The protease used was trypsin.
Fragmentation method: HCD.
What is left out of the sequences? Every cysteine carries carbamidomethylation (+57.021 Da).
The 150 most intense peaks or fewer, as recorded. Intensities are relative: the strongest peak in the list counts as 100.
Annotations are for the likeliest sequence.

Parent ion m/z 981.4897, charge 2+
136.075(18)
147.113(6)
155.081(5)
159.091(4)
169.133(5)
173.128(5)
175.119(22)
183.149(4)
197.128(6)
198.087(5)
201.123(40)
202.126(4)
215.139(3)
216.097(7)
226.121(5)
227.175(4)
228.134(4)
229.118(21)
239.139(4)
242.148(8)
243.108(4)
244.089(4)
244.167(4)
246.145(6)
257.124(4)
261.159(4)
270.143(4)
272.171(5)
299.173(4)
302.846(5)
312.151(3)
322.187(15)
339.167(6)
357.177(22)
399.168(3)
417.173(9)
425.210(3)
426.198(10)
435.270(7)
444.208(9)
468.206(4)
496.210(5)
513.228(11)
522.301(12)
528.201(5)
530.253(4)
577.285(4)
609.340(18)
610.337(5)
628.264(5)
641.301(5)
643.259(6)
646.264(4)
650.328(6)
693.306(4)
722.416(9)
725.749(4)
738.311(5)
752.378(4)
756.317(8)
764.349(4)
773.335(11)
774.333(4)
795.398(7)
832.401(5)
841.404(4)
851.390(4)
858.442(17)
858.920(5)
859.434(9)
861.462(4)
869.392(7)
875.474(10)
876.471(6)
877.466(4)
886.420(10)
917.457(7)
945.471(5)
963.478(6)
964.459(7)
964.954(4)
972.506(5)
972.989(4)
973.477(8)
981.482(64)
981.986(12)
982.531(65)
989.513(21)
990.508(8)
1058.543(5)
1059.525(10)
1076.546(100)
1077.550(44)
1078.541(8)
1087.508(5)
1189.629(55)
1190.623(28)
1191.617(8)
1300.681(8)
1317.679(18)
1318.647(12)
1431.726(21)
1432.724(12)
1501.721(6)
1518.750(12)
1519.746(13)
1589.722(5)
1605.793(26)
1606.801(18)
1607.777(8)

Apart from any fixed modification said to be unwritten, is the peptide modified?
Yes, the peptide bears oxidation on H11.

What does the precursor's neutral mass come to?
Mass (neutral) 1960.965 Da, computed as (m/z − 1.00728) × 2.

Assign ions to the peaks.
- 175.119: y1
- 198.087: QS-H2O internal
- 201.123: a2
- 202.126: a2 isotope
- 216.097: QS internal
- 229.118: b2
- 242.148: LQ internal
- 243.108: NQ internal
- 261.159: LF internal
- 322.187: y2
- 339.167: b3-H2O
- 357.177: b3
- 417.173: QSSN internal
- 426.198: b4-H2O
- 435.270: y3
- 444.208: b4
- 513.228: b5-H2O
- 522.301: y4
- 609.340: y5
- 628.264: b6-NH3
- 722.416: y6
- 756.317: b7-NH3
- 764.349: b14^2+
- 773.335: b7
- 774.333: b7 isotope
- 858.442: y7-NH3
- 858.920: y15-NH3^2+
- 869.392: b8-NH3
- 875.474: y7
- 876.471: y7 isotope
- 886.420: b8
- 981.482: precursor^2+
- 981.986: precursor^2+ isotope
- 989.513: y8
- 990.508: y8 isotope
- 1058.543: y9-H2O
- 1059.525: y9-NH3
- 1076.546: y9
- 1077.550: y9 isotope
- 1087.508: b10
- 1189.629: y10
- 1190.623: y10 isotope
- 1191.617: y10 2nd isotope
- 1300.681: y11-NH3
- 1317.679: y11
- 1431.726: y12
- 1432.724: y12 isotope
- 1501.721: y13-NH3
- 1518.750: y13
- 1519.746: y13 isotope
- 1605.793: y14
- 1606.801: y14 isotope

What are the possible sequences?
DLQSSNQLSNH[Oxidation]ISSLFR (90%)

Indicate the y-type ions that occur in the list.
y1, y2, y3, y4, y5, y6, y7, y8, y9, y10, y11, y12, y13 and y14.

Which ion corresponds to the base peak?
mz=1076.546; ion=y9; description=the last 9 residues (SNHISSLFR), charge 1+

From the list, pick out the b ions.
b2, b3, b4, b7, b8, b10 and b14.